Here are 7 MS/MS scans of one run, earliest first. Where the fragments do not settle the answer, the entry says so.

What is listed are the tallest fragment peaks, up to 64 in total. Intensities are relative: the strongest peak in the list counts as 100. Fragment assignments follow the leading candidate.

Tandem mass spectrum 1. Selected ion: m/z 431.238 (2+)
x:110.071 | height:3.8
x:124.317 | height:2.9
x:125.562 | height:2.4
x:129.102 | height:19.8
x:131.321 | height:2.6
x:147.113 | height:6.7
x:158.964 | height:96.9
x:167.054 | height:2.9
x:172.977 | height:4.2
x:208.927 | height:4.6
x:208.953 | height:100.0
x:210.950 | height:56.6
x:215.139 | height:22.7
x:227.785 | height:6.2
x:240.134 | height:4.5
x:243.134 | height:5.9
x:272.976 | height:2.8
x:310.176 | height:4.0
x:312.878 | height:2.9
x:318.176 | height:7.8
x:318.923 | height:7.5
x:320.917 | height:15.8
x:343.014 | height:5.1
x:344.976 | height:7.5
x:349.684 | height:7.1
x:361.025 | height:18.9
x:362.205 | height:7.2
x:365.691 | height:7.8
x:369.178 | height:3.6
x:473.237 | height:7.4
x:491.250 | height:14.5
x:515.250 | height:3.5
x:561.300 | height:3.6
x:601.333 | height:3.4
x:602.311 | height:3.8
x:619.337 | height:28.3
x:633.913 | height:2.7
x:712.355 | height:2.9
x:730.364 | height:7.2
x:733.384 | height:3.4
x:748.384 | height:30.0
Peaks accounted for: [(129.102, "y1-H2O"), (147.113, "y1"), (215.139, "a2"), (243.134, "b2"), (310.176, "y5++"), (362.205, "y3"), (365.691, "y6-H2O++"), (473.237, "y4-H2O"), (491.250, "y4"), (515.250, "internal EKEQ"), (601.333, "y5-H2O"), (602.311, "y5-NH3"), (619.337, "y5"), (730.364, "y6-H2O"), (748.384, "y6")]
ID: IEKEQSK (90%)
Modifications: none; Elemental formula: C36H64N10O14; Share of listed intensity explained: 31%

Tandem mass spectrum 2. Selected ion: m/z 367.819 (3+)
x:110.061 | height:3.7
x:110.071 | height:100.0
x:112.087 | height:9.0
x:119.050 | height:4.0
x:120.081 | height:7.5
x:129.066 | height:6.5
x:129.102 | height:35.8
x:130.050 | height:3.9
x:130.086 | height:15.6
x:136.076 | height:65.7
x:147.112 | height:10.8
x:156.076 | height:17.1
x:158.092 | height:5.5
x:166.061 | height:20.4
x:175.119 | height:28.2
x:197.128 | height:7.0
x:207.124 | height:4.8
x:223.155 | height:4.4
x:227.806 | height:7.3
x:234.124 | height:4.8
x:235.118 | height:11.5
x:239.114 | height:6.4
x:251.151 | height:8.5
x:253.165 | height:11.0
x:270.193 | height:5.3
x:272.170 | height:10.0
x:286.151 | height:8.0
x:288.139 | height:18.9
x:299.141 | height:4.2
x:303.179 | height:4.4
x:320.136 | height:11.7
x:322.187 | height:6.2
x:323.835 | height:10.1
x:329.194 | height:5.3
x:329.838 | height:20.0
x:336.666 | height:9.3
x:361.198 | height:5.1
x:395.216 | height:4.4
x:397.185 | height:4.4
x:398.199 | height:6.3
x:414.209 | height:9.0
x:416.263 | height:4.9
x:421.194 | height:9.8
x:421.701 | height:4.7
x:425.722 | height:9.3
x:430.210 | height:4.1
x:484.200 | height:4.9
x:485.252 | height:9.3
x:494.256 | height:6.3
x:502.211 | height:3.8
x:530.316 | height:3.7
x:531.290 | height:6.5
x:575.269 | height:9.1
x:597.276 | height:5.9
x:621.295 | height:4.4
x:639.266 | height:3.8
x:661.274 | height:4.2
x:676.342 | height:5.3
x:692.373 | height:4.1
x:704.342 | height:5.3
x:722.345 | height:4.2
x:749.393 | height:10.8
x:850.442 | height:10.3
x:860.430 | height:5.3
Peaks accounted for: no ion series assigned
ID: unassigned

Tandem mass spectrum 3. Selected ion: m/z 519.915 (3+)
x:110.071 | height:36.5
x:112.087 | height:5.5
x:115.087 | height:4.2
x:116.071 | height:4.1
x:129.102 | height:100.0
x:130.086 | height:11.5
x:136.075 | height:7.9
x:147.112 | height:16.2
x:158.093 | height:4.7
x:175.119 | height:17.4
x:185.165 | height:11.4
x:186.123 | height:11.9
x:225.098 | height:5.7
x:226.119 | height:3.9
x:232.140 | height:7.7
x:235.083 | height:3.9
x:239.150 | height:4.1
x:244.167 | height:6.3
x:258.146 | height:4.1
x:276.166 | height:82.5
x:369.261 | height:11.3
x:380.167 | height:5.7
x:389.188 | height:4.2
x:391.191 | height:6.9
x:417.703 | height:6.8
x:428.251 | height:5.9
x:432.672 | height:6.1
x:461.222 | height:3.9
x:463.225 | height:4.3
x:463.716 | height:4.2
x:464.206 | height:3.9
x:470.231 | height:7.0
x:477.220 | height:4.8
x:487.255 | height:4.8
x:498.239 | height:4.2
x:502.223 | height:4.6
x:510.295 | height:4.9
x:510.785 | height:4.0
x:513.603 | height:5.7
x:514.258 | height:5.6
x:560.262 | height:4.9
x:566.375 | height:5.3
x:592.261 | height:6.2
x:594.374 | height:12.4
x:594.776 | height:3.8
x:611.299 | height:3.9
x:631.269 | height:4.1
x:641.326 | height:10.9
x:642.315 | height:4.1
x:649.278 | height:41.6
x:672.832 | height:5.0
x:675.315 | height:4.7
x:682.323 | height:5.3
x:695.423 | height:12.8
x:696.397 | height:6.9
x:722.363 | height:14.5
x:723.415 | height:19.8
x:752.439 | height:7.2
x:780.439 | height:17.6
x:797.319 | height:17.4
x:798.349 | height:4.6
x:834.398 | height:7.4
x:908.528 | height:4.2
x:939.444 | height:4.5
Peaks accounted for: no ion series assigned
ID: not identified
Some peaks fit a peptide that may have been co-isolated: IVRPGAEGKEEDTR [z=3] - y1 175.119, y2 276.166, b3 369.261, y3 391.191, b6 594.374, y5 649.278, b7 723.415, b8 780.439, y7 834.398, b9 908.528

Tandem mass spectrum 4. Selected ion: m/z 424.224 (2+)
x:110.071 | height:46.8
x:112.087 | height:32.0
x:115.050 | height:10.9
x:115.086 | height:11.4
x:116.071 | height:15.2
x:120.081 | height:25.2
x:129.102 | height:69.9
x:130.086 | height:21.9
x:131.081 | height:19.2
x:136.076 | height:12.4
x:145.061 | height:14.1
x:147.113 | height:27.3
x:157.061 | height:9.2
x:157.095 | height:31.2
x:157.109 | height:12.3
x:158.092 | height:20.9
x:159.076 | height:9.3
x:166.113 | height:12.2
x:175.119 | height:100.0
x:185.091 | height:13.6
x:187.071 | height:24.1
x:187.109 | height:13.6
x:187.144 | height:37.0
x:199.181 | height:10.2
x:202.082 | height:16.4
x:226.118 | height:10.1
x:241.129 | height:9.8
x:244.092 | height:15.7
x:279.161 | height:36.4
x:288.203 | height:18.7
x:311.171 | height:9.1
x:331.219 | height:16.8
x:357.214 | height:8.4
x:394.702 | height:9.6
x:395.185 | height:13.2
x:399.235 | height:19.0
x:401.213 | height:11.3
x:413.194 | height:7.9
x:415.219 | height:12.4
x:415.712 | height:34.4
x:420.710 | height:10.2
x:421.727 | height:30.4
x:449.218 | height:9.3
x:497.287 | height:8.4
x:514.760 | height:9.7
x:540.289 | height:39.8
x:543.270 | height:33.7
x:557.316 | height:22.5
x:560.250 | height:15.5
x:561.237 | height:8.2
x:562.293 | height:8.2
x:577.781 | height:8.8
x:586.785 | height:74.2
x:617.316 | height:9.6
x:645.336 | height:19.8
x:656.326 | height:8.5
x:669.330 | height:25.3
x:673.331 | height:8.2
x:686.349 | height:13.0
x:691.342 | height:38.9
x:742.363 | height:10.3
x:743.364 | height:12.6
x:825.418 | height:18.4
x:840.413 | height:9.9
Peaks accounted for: no ion series assigned
ID: no confident match

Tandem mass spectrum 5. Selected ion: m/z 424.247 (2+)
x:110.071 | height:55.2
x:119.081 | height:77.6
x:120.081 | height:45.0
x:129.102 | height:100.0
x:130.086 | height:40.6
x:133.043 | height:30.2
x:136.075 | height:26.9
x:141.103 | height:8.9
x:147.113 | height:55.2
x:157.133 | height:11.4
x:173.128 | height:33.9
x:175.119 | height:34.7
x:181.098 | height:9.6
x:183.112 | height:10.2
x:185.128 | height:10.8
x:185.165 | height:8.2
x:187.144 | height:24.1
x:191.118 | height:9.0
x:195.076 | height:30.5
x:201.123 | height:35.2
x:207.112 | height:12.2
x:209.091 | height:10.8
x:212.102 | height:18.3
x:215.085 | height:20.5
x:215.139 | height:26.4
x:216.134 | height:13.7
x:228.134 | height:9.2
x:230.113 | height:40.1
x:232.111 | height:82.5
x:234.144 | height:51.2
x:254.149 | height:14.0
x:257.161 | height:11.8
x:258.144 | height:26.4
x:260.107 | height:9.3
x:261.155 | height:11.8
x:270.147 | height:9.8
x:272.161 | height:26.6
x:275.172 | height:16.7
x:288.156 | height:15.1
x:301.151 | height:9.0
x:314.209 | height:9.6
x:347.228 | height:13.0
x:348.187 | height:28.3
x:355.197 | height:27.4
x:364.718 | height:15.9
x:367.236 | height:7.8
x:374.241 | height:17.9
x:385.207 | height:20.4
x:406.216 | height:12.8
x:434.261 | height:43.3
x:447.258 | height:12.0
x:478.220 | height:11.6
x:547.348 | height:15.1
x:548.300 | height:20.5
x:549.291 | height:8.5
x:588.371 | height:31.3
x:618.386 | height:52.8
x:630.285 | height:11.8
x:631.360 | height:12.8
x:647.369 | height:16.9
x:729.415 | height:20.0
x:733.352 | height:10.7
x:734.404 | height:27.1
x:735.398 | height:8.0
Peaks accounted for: [(129.102, "y1-H2O"), (130.086, "y1-NH3"), (147.113, "y1"), (212.102, "b2-H2O"), (216.134, "y2-H2O"), (230.113, "b2"), (234.144, "y2"), (254.149, "internal AIS-H2O"), (270.147, "internal SIS-H2O"), (272.161, "internal AIS"), (288.156, "internal SIS"), (301.151, "b3"), (314.209, "internal ISI"), (347.228, "y3"), (364.718, "y7-H2O++"), (434.261, "y4"), (547.348, "y5"), (618.386, "y6"), (729.415, "y7-NH3")]
ID: TQAISISK (95%)
Modifications: none; Elemental formula: C36H66N10O13; Share of listed intensity explained: 36%; Protein match: Huntingtin-interacting protein 1-related protein (Hip1r, Q9JKY5)

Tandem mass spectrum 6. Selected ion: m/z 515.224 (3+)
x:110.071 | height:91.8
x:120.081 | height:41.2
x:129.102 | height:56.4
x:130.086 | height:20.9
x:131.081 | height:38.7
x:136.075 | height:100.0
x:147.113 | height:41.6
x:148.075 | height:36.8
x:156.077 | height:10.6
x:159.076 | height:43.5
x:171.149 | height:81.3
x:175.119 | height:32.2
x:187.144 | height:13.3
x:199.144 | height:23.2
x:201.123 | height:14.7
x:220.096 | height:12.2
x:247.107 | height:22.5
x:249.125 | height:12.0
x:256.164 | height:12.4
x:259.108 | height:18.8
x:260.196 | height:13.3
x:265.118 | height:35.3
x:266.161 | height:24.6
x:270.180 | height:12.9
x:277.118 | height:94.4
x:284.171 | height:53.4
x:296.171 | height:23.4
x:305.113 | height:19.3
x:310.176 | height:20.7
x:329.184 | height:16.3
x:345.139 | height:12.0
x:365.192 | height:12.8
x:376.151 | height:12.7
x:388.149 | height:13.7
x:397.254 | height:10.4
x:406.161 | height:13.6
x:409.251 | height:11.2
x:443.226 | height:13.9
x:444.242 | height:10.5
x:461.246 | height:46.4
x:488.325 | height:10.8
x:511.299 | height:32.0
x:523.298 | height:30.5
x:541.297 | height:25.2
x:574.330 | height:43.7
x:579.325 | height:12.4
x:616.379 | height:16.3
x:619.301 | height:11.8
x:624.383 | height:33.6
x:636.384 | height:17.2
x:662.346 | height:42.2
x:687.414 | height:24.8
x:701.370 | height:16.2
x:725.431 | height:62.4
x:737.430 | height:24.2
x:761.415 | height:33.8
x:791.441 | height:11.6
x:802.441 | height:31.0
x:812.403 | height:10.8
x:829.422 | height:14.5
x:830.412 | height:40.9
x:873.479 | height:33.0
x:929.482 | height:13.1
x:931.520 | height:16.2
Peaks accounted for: no ion series assigned
ID: no peptide assigned

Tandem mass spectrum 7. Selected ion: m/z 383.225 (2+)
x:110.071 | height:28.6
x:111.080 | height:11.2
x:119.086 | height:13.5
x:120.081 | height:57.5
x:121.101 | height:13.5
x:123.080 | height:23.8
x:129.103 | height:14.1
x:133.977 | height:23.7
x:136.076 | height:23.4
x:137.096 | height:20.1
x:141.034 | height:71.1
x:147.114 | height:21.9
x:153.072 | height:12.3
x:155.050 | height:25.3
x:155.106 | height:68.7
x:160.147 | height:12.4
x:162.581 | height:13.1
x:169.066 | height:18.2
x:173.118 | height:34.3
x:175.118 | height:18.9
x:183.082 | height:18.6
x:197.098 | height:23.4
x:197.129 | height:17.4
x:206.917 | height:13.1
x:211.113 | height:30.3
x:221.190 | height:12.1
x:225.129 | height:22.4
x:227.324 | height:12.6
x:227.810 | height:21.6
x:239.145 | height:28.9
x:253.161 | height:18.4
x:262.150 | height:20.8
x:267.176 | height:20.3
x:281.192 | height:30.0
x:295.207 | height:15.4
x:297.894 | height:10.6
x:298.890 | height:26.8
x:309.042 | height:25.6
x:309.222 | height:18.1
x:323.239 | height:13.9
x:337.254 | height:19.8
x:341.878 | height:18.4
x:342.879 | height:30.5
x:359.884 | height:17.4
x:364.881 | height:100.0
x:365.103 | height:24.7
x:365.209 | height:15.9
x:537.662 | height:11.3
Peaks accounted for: no ion series assigned
ID: not identified

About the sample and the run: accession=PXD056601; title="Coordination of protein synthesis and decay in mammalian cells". This sample is of Mus musculus origin. FASP digestion (TCEP reduction, iodoacetamide alkylation, trypsin/LysC), C18 StageTip desalting; nanoLC on 50 cm C18 column, 150 min gradient, Orbitrap Exploris 480, data-dependent HCD acquisition, label-free quantification. Proteins were subjected to digestion with trypsin. The mass spectrometer used was Orbitrap Exploris 480, with HCD as the fragmentation method.